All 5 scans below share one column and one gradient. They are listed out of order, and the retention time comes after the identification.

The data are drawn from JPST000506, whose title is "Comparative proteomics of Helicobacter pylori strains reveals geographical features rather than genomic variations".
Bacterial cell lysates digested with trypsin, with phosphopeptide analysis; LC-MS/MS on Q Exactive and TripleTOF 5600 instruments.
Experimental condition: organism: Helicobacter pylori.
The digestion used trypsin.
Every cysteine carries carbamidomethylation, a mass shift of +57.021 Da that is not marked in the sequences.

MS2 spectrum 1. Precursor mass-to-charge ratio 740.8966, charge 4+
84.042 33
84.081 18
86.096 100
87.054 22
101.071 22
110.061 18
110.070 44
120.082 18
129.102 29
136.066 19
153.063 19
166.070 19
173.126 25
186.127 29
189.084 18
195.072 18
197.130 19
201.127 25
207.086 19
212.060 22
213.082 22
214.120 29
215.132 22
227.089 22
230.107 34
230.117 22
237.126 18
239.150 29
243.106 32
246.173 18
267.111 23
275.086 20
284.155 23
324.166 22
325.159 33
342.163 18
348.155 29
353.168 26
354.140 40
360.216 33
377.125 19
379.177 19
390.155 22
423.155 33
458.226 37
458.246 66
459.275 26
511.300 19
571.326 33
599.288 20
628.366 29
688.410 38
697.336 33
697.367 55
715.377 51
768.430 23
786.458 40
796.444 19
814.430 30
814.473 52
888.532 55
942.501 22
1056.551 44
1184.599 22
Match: VRSDLGSVQNQM[+15.9949]ISTVNNISITQVNVK [99%]
Ion assignments:
  86.096 imm(L/I)
  697.367 b7-H2O+
  888.532 y8+
  715.377 b7+
  1056.551 b10+
  786.458 a8+
  688.410 y6+
  458.226 b4+
  360.216 y3+
  84.042 imm(Q-NH3)
  571.326 b5+
  814.430 b8+
  129.102 y1-H2O+
  239.150 b2-NH3+
  628.366 b6+
  348.155 int. M[+15.9949]IS
  459.275 y4+
  1184.599 b11+
  87.054 imm(N)
  101.071 imm(Q)
  942.501 b9+
  796.444 b8-H2O+
  84.081 imm(K-NH3)
  120.082 b2-NH3++
  246.173 y2+
Retention time: 41.4 min

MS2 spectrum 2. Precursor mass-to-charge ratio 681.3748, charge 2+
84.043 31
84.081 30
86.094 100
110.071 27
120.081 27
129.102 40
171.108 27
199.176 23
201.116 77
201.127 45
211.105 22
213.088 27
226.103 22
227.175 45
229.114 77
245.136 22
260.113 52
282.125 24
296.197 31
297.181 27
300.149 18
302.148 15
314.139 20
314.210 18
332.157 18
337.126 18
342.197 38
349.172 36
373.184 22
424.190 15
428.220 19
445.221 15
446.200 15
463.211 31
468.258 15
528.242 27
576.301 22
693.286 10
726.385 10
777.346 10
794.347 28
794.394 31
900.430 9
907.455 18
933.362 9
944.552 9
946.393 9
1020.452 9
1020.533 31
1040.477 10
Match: DLIIISMLNSDK [99%]
Ion assignments:
  86.094 imm(L/I)
  229.114 b2+
  201.127 a2+
  129.102 y1-H2O+
  342.197 b3+
  349.172 y3+
  1020.533 y9+
  463.211 y4+
  794.394 y7+
  84.081 imm(K-NH3)
  211.105 b2-H2O+
  576.301 y5+
  314.210 a3+
  332.157 y3-NH3+
  907.455 y8+
  446.200 y4-NH3+
  777.346 y7-NH3+
Retention time: 60.5 min

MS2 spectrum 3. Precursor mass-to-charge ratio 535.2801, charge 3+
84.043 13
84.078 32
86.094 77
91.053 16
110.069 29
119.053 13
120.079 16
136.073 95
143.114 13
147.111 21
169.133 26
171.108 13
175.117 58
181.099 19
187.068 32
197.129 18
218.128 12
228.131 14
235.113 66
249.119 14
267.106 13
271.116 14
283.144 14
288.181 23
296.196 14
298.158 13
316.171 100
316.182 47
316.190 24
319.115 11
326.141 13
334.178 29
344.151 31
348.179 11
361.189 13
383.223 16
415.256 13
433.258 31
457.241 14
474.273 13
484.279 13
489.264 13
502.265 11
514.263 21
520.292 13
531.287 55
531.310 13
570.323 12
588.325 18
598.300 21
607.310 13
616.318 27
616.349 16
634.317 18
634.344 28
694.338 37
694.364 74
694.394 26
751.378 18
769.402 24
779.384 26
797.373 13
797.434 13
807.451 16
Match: HPVVSNYIYGLGER [99%]
Ion assignments:
  136.073 imm(Y)
  86.094 imm(L/I)
  694.364 y6+
  235.113 b2+
  175.117 y1+
  531.287 y5+
  316.182 b3-H2O+
  344.151 y3-NH3+
  433.258 b4+
  110.069 imm(H)
  334.178 b3+
  634.344 b6+
  616.318 b6-H2O+
  169.133 int. PV-CO
  779.384 b7-H2O+
  769.402 a7+
  514.263 y5-NH3+
  181.099 y3++
  197.129 int. PV
  807.451 y7+
  457.241 y4-NH3+
  296.196 int. PVV
  84.043 imm(E-H2O)
  474.273 y4+
  361.189 y3+
  415.256 b4-H2O+
  520.292 b5+
  797.373 b7+
  502.265 b5-H2O+
Retention time: 37.6 min

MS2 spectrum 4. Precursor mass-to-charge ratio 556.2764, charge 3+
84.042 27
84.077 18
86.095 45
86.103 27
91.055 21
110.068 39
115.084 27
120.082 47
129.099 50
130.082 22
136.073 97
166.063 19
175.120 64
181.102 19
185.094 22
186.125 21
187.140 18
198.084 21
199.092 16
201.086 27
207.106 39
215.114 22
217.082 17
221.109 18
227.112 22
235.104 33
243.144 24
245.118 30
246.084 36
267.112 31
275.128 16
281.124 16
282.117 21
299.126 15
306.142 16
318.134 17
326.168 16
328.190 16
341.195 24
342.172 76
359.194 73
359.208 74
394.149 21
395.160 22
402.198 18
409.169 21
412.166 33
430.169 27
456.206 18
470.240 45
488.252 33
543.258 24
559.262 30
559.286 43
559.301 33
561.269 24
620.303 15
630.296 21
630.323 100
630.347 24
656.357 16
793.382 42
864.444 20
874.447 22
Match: MNTTILEAYAAEPSR [99%]
Ion assignments:
  630.323 y6+
  342.172 y3-NH3+
  359.208 y3+
  175.120 y1+
  470.240 y4-H2O+
  86.095 imm(L/I)
  559.286 y5+
  793.382 y7+
  246.084 b2+
  488.252 y4+
  245.118 y2-NH3+
  84.042 imm(E-H2O)
  430.169 b4-H2O+
  543.258 b5-H2O+
  561.269 b5+
  341.195 y3-H2O+
  874.447 b8+
  864.444 y8+
  306.142 int. AYA
  656.357 b6-H2O+
Retention time: 41.7 min

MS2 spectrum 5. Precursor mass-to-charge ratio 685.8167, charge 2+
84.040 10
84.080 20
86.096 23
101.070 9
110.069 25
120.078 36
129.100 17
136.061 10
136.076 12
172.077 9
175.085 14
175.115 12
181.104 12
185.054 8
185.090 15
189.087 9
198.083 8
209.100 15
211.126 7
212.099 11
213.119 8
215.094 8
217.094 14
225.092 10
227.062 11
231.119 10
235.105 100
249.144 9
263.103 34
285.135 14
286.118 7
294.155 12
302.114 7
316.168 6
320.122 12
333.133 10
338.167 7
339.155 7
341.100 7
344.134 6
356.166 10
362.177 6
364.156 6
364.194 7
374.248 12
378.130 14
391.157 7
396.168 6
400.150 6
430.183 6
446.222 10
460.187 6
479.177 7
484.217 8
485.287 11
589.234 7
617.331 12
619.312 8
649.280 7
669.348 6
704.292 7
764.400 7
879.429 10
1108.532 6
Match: DFGATDFDQNIK [99%]
Ion assignments:
  235.105 a2+
  120.078 imm(F)
  263.103 b2+
  86.096 imm(L/I)
  84.080 imm(K-NH3)
  129.100 y1-H2O+
  378.130 int. DFD
  374.248 y3+
  617.331 y5+
  320.122 b3+
  485.287 y4-NH3+
  879.429 y7+
  101.070 imm(Q)
  619.312 y11-H2O++
  302.114 b3-H2O+
  479.177 int. TDFD
  589.234 b6-H2O+
  391.157 b4+
  764.400 y6+
  1108.532 y10+
  364.156 int. TDF
Retention time: 38.4 min